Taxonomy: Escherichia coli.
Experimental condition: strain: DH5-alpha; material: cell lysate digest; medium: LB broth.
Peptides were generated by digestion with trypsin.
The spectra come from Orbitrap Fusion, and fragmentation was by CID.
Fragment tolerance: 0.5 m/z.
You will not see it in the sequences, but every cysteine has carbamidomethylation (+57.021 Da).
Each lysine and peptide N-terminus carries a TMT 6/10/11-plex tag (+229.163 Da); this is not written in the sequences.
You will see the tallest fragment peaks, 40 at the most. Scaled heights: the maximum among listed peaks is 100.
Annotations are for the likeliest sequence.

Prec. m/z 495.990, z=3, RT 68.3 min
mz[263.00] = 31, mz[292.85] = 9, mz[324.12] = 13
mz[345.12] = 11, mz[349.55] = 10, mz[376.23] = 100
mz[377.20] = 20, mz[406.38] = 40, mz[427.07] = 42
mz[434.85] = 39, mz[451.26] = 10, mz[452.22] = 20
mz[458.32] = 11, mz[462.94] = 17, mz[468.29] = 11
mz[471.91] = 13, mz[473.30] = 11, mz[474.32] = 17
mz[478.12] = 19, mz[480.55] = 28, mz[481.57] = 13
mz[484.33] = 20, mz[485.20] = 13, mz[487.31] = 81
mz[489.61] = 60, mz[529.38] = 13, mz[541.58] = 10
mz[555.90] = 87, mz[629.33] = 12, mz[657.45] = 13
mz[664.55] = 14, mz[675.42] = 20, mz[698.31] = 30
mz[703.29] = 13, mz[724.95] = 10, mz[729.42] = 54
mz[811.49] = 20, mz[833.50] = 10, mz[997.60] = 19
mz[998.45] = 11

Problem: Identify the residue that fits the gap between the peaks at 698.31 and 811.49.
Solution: The gap amounts to 113.18; the matching residue is leucine or isoleucine (L/I) at residue mass 113.08.

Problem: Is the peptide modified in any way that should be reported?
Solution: No reportable modification.

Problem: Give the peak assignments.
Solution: y(1) +K (376.23), y(4) +GEL (675.42), y(6)++ +NI (452.22), b(3)++ +QII (292.85), b(4) +N (698.31), b(5) +I (811.49), b(5)++ (406.38), b(6)++ +G (434.85), b(7) +E (997.60), b(8)++ +L (555.90), y(1) 13C (377.20), b(7) 13C (998.45)

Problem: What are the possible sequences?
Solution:
1. QIINIGELK [very strong]

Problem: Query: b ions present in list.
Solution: b3, b4, b5, b6, b7 and b8.